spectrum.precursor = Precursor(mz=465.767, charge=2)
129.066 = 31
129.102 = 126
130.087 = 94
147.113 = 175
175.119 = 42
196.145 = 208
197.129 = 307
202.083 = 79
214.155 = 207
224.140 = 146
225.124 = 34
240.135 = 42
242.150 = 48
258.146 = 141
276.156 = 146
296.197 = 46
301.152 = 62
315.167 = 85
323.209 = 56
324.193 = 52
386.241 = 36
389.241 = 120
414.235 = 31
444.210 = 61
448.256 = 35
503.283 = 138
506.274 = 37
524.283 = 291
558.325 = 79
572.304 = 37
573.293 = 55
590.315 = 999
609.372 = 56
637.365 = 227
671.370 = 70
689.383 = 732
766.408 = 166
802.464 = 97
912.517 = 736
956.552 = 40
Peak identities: y1+ +K = 147.11, y2+ +E = 276.16, y3+ +L = 389.24, y4+ +N = 503.28, y5+ +S = 590.32, y6+ +V = 689.38, y7+ +L = 802.46, b2+ +QL = 242.15, y1-H2O+ = 129.10, y1-NH3+ = 130.09, y2-H2O+ = 258.15, y5-H2O+ = 572.30, y5-NH3+ = 573.29, y6-H2O+ = 671.37, b2-H2O+ = 224.14, b2-NH3+ = 225.12, b3-H2O+ = 323.21, b3-NH3+ = 324.19, b5-H2O+ = 524.28, b6-H2O+ = 637.37, b7-H2O+ = 766.41, a2+ = 214.16, int SN = 202.08, int VSN = 301.15, int SNL = 315.17, int LVSN = 414.24, int SNLE = 444.21
Matches: {"QLVSNLEK": "low, 50%", "QIVSNLEK": "low, 50%"}
Neutral mass: 929.519 Da

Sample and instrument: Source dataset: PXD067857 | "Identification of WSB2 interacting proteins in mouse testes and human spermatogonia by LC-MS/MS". Organisms in this study: Homo sapiens and Mus musculus. Peptides were produced with trypsin as the protease. Acquired on Orbitrap Fusion Lumos. Note that fragments of known charge are reported as if singly charged.